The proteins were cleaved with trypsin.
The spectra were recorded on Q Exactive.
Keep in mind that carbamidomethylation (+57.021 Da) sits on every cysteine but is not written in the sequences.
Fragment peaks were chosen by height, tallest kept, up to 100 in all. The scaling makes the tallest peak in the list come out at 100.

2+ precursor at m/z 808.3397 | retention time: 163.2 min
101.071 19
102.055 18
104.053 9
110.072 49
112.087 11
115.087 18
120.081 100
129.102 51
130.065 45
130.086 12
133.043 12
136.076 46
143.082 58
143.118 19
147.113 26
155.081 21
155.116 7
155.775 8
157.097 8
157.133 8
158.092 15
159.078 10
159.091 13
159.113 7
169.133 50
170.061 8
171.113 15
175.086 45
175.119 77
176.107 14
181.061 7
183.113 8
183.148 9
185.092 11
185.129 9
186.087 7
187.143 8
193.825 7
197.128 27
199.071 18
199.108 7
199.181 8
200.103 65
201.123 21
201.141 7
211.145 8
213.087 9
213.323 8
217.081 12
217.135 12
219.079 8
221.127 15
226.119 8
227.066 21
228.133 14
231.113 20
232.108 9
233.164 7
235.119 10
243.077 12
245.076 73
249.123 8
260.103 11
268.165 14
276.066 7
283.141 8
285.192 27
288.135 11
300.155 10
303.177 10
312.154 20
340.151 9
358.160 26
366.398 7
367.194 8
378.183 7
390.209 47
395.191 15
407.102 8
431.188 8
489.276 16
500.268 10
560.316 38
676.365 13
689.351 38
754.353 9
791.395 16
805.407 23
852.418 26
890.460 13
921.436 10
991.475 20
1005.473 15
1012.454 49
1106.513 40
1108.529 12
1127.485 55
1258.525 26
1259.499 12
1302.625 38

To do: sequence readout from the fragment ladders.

Charge 2+ and m/z 808.3397 put the neutral mass of the precursor at 1614.665 Da.

Reading from the C-terminal end, the y series starts at water plus a proton (19.018):
y1 175.119: +156.101 = R
y? 303.177: +128.058 = perhaps Q, or A + G (order unknown)
y? 390.209: +87.032 = S
y? 489.276: +99.067 = V
y? 560.316: +71.040 = A
y? 689.351: +129.035 = E
y? 852.418: +163.067 = Y
y? 1012.454: +160.036 = C(+57.02)
y? 1127.485: +115.031 = D
y? 1258.525: +131.040 = M
Remaining mass between the last y ion and MH+: 357.15 = a stretch of undetermined residues

b series, N-terminal end first, starting from the mass of a proton (1.007):
b2 245.076: +244.069 = perhaps D + E, or M(+15.99) + P (order unknown)
b3 358.160: +113.084 = L/I

What the steps support is {244.069}LMDCYEAVS{128.058}R; they leave the rest open. Read L as L or I.

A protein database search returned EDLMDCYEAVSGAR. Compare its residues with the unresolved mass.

244.069 = ED (calculated 244.070)
128.058 = GA (calculated 128.059)
Total: 1614.665 Da calculated, 1614.665 Da from the precursor.

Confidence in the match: 0.99
Fragment matches:
175.119  y1
303.177  y3
390.209  y4
489.276  y5
560.316  y6
689.351  y7
852.418  y8
1012.454  y9
1127.485  y10
1258.525  y11
245.076  b2
358.160  b3
158.092  y1-NH3
227.066  b2-H2O
340.151  b3-H2O
102.055  a1
217.081  a2
300.155  int(EAV)
407.102  int(MDC)
104.053  M immonium
112.087  R-NH3 immonium
133.043  C(cam) immonium
136.076  Y immonium